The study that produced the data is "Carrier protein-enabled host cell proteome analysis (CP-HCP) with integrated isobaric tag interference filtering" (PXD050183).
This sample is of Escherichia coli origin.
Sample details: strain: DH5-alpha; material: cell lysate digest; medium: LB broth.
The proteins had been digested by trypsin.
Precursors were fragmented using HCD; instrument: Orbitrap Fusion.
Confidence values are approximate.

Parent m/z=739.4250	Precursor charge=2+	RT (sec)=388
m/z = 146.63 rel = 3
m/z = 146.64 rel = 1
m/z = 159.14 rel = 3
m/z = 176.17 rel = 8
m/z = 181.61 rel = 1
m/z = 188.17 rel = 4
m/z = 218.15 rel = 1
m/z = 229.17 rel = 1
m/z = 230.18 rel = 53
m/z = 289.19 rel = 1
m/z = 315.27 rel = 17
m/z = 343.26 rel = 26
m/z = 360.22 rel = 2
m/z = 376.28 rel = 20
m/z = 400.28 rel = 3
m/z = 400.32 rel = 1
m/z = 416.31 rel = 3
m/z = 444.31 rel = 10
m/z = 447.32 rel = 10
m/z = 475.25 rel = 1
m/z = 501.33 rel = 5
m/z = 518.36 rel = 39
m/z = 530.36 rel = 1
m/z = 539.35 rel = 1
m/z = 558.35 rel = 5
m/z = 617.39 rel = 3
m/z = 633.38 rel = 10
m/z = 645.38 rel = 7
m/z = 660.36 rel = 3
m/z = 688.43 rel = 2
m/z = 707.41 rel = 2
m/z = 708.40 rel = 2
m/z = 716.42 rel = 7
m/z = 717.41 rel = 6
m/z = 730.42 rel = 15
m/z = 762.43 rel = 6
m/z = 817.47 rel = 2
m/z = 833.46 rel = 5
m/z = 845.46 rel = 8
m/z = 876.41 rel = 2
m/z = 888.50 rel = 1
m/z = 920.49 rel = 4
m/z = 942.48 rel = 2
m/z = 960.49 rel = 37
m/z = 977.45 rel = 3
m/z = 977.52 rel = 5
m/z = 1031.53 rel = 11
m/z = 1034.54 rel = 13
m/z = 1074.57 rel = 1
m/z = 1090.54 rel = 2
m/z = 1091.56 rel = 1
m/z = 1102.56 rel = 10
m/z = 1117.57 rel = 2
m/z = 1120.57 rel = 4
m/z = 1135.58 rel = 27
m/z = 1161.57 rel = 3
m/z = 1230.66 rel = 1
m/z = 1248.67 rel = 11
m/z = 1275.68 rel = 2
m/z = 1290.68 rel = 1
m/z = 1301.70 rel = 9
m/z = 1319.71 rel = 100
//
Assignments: 376.28: y1 +K[TMT6plex] | 447.32: y2 +A | 518.36: y3 +A | 633.38: y4 +D | 762.43: y5 +E | 833.46: y6 +A | 920.49: y7 +S | 977.52: y8 +G | 1034.54: y9 +G | 1135.58: y10 +T | 343.26: b1 +[TMT6plex]-L | 444.31: b2 +T | 501.33: b3 +G | 558.35: b4 +G | 645.38: b5 +S | 716.42: b6 +A | 845.46: b7 +E | 960.49: b8 +D | 1031.53: b9 +A | 1102.56: b10 +A | 1117.57: y10-H2O | 942.48: b8-H2O | 315.27: a1 | 416.31: a2 | 530.36: a4 | 617.39: a5 | 688.43: a6 | 817.47: a7 | 1074.57: a10 | 730.42: parent-H2O^2
Best hit: [TMT6plex]-LTGGSAEDAAK[TMT6plex] (99%)
Precursor mass error: +11.1 ppm; Matched intensity: 57%; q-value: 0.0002; From protein: 2-dehydro-3-deoxygluconokinase (kdgK, P37647); Organism: Escherichia coli; Neutral mass: 1476.835 Da; Order not shown by the fragments: none